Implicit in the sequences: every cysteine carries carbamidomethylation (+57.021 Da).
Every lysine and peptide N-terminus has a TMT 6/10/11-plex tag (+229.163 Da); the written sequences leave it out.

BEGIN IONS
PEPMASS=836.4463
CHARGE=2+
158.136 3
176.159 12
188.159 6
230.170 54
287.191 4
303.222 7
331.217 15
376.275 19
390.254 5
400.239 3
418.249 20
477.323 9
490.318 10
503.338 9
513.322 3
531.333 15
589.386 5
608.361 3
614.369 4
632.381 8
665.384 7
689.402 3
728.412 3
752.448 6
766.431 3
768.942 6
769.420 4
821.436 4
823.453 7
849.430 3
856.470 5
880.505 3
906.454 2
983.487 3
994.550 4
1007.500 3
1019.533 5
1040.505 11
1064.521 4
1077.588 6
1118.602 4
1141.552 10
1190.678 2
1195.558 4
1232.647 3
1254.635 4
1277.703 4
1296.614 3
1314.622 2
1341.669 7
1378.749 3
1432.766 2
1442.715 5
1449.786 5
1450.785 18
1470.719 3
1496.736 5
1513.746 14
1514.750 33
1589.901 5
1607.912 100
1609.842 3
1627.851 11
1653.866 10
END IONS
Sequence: TSLTGCGTGMTK
Match probability: 0.99
Mods: only the fixed ones
Formula: C63[13C]8H124N16[15N]2O23S2
Calculated monoisotopic mass: 1670.8737 Da
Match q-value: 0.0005
Protein match: Uncharacterized protein (NEMVEDRAFT_v1g238064, A7RGF1)
Position in protein: 230-241
Species: Nematostella vectensis
Measured neutral mass: 1670.878 Da
Residues whose order the peaks leave open: none
Assigned peaks: y1 +K 376.275 | y2 +T 477.323 | y3 +M 608.361 | y4 +G 665.384 | y5 +T 766.431 | y6 +G 823.453 | y7 +C 983.487 | y8 +G 1040.505 | y9 +T 1141.552 | y10 +L 1254.635 | y11 +S 1341.669 | b1 +T 331.217 | b2 +S 418.249 | b3 +L 531.333 | b4 +T 632.381 | b5 +G 689.402 | b6 +C 849.430 | b7 +G 906.454 | b8 +T 1007.500 | b9 +G 1064.521 | b10 +M 1195.558 | b11 +T 1296.614 | b2-H2O 400.239 | b3-H2O 513.322 | b4-H2O 614.369 | a1 303.222 | a2 390.254 | a3 503.338 | a6 821.436 | intact tag 230.170

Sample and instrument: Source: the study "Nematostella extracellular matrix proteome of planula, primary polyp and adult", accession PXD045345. Species of origin: Nematostella vectensis. The sample: material: decellularized mesoglea (extracellular matrix). The proteins were cleaved with trypsin. The instrument was Q Exactive.